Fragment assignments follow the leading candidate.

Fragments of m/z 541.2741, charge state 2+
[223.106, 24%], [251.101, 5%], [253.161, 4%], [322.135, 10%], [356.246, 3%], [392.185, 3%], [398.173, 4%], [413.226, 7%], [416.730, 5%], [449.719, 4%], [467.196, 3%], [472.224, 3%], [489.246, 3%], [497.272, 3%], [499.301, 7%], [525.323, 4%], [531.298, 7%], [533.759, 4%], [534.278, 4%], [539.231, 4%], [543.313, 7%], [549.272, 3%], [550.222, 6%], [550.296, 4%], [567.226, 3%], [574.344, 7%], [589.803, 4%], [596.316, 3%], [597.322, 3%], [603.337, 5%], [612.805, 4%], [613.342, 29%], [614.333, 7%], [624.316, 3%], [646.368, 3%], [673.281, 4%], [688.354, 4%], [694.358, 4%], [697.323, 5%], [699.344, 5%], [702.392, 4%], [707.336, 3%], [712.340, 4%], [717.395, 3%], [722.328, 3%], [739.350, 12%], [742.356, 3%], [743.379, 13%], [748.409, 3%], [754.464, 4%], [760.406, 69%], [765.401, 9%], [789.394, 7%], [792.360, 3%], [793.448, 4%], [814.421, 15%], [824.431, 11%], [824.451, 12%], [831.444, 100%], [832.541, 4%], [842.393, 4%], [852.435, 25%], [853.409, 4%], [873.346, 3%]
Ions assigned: 499.301 is y4; 613.342 is y5; 760.406 is y6; 831.444 is y7; 251.101 is b2; 322.135 is b3; 739.350 is b6; 852.435 is b7; 596.316 is y5-NH3; 743.379 is y6-NH3; 814.421 is y7-NH3; 489.246 is y8-NH3^2; 722.328 is b6-NH3; 223.106 is a2; 531.298 is internal FNRL
Candidate: SYAFNRLPN (confidence 0.99)
Modified residues: none | Calculated monoisotopic mass: 1080.5352 Da | Precursor mass error: -1.5 ppm | Share of listed intensity explained: 60% | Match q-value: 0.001 | Specificity: one end was not made by the enzyme | Order not fixed by the main ion series: S1-Y2, P8-N9

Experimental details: The sample comes from Flavobacterium johnsoniae. The sample: medium: CYE medium. The enzyme used for digestion was trypsin. Data were collected on timsTOF Pro.